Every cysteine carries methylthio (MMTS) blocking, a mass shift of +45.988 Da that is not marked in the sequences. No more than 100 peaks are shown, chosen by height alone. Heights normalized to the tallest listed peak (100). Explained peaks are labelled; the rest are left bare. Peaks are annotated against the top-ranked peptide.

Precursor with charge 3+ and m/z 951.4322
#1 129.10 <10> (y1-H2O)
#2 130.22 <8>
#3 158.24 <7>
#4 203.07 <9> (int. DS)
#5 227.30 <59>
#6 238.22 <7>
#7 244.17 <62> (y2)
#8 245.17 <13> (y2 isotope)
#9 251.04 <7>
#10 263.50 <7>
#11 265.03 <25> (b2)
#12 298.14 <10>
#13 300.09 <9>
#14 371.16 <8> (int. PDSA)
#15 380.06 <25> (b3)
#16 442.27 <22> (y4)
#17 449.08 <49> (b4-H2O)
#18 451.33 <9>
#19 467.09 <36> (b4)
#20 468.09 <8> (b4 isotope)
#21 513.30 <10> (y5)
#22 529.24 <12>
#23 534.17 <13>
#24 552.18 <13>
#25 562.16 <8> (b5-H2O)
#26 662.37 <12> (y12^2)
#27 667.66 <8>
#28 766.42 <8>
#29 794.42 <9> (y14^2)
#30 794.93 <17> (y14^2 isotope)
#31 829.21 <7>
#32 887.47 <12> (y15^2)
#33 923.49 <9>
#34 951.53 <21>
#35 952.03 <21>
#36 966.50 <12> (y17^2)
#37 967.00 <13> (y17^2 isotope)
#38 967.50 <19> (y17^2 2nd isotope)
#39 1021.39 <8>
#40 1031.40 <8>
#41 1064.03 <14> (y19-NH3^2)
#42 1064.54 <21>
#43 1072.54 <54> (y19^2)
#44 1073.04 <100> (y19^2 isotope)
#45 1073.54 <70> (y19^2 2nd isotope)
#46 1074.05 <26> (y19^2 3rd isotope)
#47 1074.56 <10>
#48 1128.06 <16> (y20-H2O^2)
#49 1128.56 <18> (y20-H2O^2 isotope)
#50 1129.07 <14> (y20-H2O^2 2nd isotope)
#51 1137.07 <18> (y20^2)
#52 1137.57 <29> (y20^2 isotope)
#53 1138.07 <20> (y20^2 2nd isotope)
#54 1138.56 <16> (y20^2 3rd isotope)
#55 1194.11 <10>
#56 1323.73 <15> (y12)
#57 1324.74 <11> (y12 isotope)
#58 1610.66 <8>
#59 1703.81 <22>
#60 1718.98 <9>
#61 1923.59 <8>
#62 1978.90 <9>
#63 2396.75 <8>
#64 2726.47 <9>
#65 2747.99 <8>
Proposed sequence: CDDSIEPDSAWYTPLRPCVVAPTPK
Estimated probability: 99%
Lower-ranked matches: none
PTMs: only the fixed ones | Chemical formula: C124H190N30O39S4 | Theoretical neutral mass: 2851.2689 Da | Intensity explained: 68% | Bonds covered: 12 of 24 | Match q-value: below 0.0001 | Stretches of unproven order: C1-D2, P7-D8, S9-A10, Y12-T13, P14-V20, P22-T23, P24-K25

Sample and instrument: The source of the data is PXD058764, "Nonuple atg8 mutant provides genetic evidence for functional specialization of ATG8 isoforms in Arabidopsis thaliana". In terms of species, the sample is from Arabidopsis thaliana. Recorded for this sample: strain: Col-0; material: seedlings, 7-day-old; extract: streptavidin pull-down of biotinylated proteins, on-bead trypsin digest. Digestion was done with trypsin. Acquisition details: instrument Orbitrap Exploris 480, fragmentation HCD.